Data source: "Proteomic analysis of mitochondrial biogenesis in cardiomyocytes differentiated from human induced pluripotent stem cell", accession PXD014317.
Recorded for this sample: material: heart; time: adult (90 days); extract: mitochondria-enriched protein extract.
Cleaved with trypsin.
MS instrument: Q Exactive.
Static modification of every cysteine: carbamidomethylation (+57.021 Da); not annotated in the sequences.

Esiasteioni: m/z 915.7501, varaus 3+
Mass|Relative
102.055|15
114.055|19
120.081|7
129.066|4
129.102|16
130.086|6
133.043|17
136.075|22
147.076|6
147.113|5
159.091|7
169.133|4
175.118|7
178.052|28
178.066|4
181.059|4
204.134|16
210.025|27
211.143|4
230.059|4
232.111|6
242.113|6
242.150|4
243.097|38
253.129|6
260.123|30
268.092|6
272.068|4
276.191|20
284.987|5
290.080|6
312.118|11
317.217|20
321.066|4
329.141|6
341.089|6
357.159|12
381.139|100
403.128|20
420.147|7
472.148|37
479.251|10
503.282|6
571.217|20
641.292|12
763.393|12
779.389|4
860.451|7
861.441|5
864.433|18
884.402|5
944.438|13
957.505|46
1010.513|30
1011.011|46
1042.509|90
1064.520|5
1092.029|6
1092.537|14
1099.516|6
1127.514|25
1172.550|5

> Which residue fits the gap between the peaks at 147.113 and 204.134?
The observed gap, 57.021, agrees with the residue mass of glycine (G), 57.021.

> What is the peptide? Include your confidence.
[Acetyl]-AECCVPVCPRPM[Oxidation]CIPPPYADLGK (prob. 99%)

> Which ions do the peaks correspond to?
{"147.113": "y1", "204.134": "y2", "317.217": "y3", "503.282": "y5", "763.393": "y7", "860.451": "y8", "957.505": "y9", "479.251": "y9++", "864.433": "y15++", "944.438": "y16++", "1042.509": "y18++", "114.055": "b1", "243.097": "b2", "403.128": "b3", "129.102": "y1-H2O", "130.086": "y1-NH3", "1010.513": "y18-CH4SO++", "357.159": "internal CVP", "641.292": "internal PPPYAD", "102.055": "E immonium", "133.043": "C(cam) immonium", "136.075": "Y immonium", "1011.011": "y18-CH4SO++ M+1"}

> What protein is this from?
Non-selective voltage-gated ion channel VDAC2 (Vdac2, Q60930, Mus musculus), residues 2 to 24.

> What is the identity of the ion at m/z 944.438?
The ion at m/z 944.438 is y16++, corresponding to the last 16 residues (CPRPMCIPPPYADLGK), charge 2+.

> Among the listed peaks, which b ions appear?
b1, b2 and b3.

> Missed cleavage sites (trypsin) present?
No.